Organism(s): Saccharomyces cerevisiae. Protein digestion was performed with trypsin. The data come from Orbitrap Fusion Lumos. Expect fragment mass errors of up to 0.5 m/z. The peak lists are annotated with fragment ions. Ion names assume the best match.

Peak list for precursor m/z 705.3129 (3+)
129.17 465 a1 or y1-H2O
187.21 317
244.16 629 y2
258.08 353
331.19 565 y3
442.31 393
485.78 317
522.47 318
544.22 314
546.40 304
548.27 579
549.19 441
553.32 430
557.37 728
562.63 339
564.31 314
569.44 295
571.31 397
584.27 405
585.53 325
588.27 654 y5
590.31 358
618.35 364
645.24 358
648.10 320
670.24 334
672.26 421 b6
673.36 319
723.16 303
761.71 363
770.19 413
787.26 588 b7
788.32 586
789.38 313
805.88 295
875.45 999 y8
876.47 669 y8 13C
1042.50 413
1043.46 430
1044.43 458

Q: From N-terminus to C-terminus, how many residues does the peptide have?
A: 19 residues long.

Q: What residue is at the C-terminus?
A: That is lysine (K).

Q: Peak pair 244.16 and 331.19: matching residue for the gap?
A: gap=87.03; residue=serine (S); residue mass=87.03

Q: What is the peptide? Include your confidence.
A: RANSNEDGES(ph)VSSIQESPK [85%]; alternatively RANSNEDGESVS(ph)SIQESPK [5%]

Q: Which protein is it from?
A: EH domain-containing and endocytosis protein 1 (EDE1, P34216), residues 1084 to 1102.

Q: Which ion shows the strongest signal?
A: The identity of the m/z 875.45 peak is y8: the last 8 residues (SSIQESPK), charge 1+.